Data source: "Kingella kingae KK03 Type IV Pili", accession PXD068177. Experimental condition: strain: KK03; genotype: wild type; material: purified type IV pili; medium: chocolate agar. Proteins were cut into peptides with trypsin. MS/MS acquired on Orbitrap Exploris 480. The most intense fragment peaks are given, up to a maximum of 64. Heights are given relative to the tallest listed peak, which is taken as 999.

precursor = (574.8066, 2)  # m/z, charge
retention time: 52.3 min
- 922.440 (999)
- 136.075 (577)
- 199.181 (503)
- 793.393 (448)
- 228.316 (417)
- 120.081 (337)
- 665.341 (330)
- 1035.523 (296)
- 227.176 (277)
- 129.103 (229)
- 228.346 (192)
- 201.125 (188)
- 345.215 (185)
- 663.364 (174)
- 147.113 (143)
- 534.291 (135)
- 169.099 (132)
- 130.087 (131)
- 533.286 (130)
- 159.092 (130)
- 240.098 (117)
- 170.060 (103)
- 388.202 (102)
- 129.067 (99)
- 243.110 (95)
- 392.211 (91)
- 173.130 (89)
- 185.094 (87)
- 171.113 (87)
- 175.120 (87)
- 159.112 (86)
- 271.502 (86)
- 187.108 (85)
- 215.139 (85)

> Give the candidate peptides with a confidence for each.
ILEQFQNTR
How sure: high, 99%

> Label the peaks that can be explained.
* 120.081 = imm. F
* 175.120 = y1
* 199.181 = a2
* 227.176 = b2
* 243.110 = QN internal
* 665.341 = y5
* 793.393 = y6
* 922.440 = y7
* 1035.523 = y8

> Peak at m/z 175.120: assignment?
m/z 175.120 = y1; the last residue (R), charge 1+.

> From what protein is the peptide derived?
Outer membrane protein assembly factor BamD (comL, A0AAX2J545), residues 205 to 213.

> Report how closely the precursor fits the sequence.
Calculated m/z: 574.8066; error: +0.1 ppm.